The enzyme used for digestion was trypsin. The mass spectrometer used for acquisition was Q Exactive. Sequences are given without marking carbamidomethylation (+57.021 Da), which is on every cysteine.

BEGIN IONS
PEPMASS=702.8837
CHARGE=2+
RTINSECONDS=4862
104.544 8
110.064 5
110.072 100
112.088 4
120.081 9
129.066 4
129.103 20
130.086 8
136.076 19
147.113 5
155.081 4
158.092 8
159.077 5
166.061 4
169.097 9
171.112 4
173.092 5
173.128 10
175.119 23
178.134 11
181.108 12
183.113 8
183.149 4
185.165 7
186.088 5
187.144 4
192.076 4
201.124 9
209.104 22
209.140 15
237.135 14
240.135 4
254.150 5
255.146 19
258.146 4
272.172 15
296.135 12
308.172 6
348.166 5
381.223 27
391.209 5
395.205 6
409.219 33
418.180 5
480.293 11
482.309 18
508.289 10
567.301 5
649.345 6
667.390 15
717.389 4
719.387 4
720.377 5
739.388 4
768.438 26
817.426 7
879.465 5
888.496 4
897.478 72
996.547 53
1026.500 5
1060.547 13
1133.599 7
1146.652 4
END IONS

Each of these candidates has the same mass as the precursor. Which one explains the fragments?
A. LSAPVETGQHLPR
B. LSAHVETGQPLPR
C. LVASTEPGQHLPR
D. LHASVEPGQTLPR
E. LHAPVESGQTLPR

(B)

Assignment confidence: 99%
What each peak is: y1 +R (175.12), y2 +P (272.17), y4 +PL (482.31), y6 +GQ (667.39), y7 +T (768.44), y8 +E (897.48), y9 +V (996.55), b2 +LS (201.12), b4 +AH (409.22), b5 +V (508.29), b11 (1133.60), b11(2+) (567.30), y1-17 (158.09), y2-17 (255.15), y8-18 (879.47), b2-18 (183.11), b3-18 (254.15), b4-18 (391.21), a2 (173.13), a4 (381.22), a5 (480.29), int(SA) (159.08), int(AH-28) (181.11), int(GQ) (186.09), int(AH) (209.10), int(HV-28) (209.14), int(HV) (237.14), int(SAH) (296.14), int(AHV) (308.17), int(SAHV) (395.21), immonium H (110.07), immonium R-17 (112.09)